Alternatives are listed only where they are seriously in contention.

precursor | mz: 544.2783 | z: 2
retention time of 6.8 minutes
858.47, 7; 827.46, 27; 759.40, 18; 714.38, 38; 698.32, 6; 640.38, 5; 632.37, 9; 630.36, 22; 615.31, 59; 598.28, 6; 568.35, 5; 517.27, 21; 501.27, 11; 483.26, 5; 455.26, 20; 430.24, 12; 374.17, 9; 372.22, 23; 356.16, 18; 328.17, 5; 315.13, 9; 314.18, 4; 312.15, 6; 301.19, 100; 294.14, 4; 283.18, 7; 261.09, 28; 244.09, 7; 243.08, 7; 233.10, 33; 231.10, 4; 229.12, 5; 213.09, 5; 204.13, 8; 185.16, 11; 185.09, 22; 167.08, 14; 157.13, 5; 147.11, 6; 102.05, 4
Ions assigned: y_1 +K (147.11), y_2 +G (204.13), y_3 +P (301.19), y_4 +A (372.22), y_5 +E (501.27), y_6 +N (615.31), y_7 +V (714.38), y_8 +L (827.46), b_2 +EM (261.09), b_3 +L (374.17), y_3-H2O (283.18), y_5-H2O (483.26), y_6-NH3 (598.28), b_2-H2O (243.08), b_3-H2O (356.16), b_6-H2O (698.32), a_1 (102.05), a_2 (233.10), int NE (244.09), int NEA (315.13)
Peptide: EMLVNEAPGK (confident, 99%)
Modified residues: none
Chemical formula: C46H78N12O16S
Calculated mass: 1086.5379 Da
Precursor error: +3.8 ppm
Share of listed intensity explained: 67%
Backbone bonds with an ion: 8 of 9
Residues the ladder does not order: E1-M2

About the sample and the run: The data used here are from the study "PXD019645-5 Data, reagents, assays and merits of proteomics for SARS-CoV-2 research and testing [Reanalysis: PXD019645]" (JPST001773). Enzymatic digestion was performed using trypsin. MS instrument: Orbitrap Fusion Lumos.